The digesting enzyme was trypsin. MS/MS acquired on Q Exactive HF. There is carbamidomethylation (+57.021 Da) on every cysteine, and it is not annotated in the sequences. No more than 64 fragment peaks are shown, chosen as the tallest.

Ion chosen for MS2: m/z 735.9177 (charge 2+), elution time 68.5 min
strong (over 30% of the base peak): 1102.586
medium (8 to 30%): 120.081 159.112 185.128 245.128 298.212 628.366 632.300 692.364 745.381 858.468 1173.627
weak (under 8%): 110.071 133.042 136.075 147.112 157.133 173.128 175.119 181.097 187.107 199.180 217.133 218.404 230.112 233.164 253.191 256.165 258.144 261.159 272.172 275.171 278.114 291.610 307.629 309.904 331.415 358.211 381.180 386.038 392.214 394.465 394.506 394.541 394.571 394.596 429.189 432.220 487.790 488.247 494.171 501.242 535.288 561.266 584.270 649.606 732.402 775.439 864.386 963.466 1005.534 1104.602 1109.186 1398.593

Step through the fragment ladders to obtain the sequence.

The precursor m/z of 735.9177 at charge 2+ translates to a neutral mass of 1469.821 Da.

y series, C-terminal residue first, counted from water plus a proton (19.018):
y1 175.119: +156.101 = R
y3 432.220: +257.101 = a gap (could be A + W, or C(+57.02) + P, or E + Q, in either order)
y4 561.266: +129.046 = E
y5 632.300: +71.034 = A
y6 745.381: +113.081 = L/I
y7 858.468: +113.087 = L/I
y8 1005.534: +147.066 = F
y9 1102.586: +97.052 = P
y10 1173.627: +71.041 = A
Spacing between the final y ion and MH+: 297.20 = residues left unassigned

b series, read from the N-terminus, starting from a proton (1.007):
b2 185.128: +184.121 = a gap (could be A + L/I, in either order)
b3 298.212: +113.084 = L/I

Together the steps give <gap 184.121>LAPFLLAE<gap 257.101>R, with each open stretch written as its mass. I and L are not distinguished.

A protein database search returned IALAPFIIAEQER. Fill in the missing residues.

184.121 Da is IA, whose residues add up to 184.121.
257.101 Da is QE, whose residues add up to 257.101.
The peptide's calculated mass is 1469.824 Da.

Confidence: near certain, 99%
Peaks accounted for: 175.119 -> y1 | 432.220 -> y3 | 561.266 -> y4 | 632.300 -> y5 | 745.381 -> y6 | 858.468 -> y7 | 1005.534 -> y8 | 1102.586 -> y9 | 1173.627 -> y10 | 185.128 -> b2 | 298.212 -> b3 | 157.133 -> a2 | 217.133 -> internal PF-CO | 233.164 -> internal FI-CO | 245.128 -> internal PF | 256.165 -> internal ALA | 261.159 -> internal FI | 358.211 -> internal PFI | 120.081 -> Imm-F